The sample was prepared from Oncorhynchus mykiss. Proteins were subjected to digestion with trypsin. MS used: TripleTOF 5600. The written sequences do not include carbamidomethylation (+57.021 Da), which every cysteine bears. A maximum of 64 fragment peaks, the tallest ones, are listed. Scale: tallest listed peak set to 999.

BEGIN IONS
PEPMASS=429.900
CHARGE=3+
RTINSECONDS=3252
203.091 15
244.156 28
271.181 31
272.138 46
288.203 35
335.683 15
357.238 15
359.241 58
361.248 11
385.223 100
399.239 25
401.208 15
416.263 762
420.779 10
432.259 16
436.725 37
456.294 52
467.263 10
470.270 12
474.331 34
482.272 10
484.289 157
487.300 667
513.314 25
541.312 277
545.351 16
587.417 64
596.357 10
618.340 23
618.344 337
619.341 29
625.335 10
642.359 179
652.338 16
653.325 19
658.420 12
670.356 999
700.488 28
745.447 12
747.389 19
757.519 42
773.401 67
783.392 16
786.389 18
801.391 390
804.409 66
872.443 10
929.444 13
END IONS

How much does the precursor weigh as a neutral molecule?
That works out to 1286.678 Da: (m/z − 1.00728) × 3.

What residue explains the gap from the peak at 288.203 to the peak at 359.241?
gap=71.038; residue=alanine (A); residue mass=71.037

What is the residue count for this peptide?
Length: 12 residues.

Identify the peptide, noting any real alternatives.
RDLVGEMAGALR, confident, 99%

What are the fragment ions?
y5^2 (244.156), y2-NH3 (271.181), b2 (272.138), y2 (288.203), b6^2 (335.683), y3 (359.241), b3 (385.223), y4-NH3 (399.239), b7^2 (401.208), y4 (416.263), b8^2 (436.725), a4 (456.294), b4-NH3 (467.263), y5-NH3 (470.270), b4 (484.289), y5 (487.300), a5 (513.314), b5 (541.312), y6 (618.340), a6 (642.359), b6-H2O (652.338), b6-NH3 (653.325), b6 (670.356), y7 (747.389), a7 (773.401), b7-H2O (783.392), y8-H2O (786.389), b7 (801.391), y8 (804.409), b8 (872.443), b9 (929.444)

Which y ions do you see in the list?
y2, y3, y4, y5, y6, y7 and y8.